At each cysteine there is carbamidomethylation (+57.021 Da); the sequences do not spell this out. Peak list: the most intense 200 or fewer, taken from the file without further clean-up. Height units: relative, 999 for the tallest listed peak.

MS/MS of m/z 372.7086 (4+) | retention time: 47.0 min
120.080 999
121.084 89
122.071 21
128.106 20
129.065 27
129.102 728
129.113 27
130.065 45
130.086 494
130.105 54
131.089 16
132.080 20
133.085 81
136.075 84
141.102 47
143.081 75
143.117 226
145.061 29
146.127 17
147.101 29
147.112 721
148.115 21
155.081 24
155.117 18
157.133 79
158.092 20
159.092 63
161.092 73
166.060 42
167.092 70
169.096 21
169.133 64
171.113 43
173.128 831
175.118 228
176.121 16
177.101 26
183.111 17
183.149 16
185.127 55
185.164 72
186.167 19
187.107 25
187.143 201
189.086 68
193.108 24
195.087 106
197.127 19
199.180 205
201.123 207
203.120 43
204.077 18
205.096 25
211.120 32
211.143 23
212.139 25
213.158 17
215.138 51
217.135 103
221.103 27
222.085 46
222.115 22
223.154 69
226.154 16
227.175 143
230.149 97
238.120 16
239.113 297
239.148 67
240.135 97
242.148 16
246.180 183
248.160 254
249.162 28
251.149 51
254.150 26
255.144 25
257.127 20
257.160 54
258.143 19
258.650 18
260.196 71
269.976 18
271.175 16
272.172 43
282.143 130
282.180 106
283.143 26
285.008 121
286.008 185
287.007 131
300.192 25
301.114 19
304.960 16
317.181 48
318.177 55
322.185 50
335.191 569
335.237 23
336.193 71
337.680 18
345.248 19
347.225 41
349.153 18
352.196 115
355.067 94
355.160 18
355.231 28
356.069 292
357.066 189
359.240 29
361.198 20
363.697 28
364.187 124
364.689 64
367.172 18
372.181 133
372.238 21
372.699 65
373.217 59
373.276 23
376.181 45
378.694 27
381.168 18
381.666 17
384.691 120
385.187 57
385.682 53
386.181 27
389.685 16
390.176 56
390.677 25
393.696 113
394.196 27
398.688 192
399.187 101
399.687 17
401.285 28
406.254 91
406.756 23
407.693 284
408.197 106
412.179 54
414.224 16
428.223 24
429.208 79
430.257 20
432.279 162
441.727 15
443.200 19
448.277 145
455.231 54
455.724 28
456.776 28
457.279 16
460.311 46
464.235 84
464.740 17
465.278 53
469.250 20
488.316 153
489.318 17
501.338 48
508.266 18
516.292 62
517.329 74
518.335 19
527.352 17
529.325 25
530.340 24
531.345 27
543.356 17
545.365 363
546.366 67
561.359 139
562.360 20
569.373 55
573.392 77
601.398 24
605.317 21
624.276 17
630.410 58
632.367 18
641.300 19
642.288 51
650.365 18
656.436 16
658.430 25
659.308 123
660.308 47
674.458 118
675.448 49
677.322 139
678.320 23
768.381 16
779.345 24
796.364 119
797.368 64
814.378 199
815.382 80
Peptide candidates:
- KQDGFTHILLSTK | almost certain
PTMs: none
Chemical formula: C67H110N18O20
Calculated mass: 1486.8144 Da
Mass error: -6.1 ppm
Backbone bonds with an ion: 10 of 12
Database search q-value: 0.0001
Species: Mus musculus
Observed mass: 1486.805 Da
Fragment ions:
120.080,b2-H2O 2+
129.102,y1-H2O
130.086,y1-NH3
131.089,y1-NH3 isotope
147.112,y1
148.115,y1 isotope
159.092,y3-H2O 2+
230.149,y2-H2O
239.148,b2-H2O
240.135,b2-NH3
248.160,y2
249.162,y2 isotope
257.160,b2
271.175,y7 3+
301.114,internal QDG
317.181,y3-H2O
335.191,y3
336.193,y3 isotope
352.196,internal THI
355.160,b3-NH3
386.181,internal FTH
398.688,b7-H2O 2+
399.187,b7-H2O 2+ isotope
399.687,b7-H2O 2+ 2nd isotope
406.254,y7 2+
406.756,y7 2+ isotope
407.693,b7 2+
408.197,b7 2+ isotope
412.179,b4-NH3
414.224,b11 3+
429.208,b4
443.200,internal GFTH
448.277,y4
455.231,b8-H2O 2+
455.724,b8-NH3 2+
456.776,y8 2+
457.279,y8 2+ isotope
464.235,b8 2+
464.740,b8 2+ isotope
465.278,internal THIL
561.359,y5
562.360,y5 isotope
656.436,y6-H2O
659.308,b6-H2O
660.308,b6-H2O isotope
677.322,b6
678.320,b6 isotope
796.364,b7-H2O
797.368,b7-H2O isotope
814.378,b7
815.382,b7 isotope

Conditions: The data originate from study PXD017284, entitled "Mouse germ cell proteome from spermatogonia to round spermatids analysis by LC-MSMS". Source organism: Mus musculus. Conditions of this sample: material: male germ cells; fraction: fraction 5. Digestion of the proteins employed trypsin. Peptides were fragmented with HCD and the spectra were recorded on Q Exactive HF.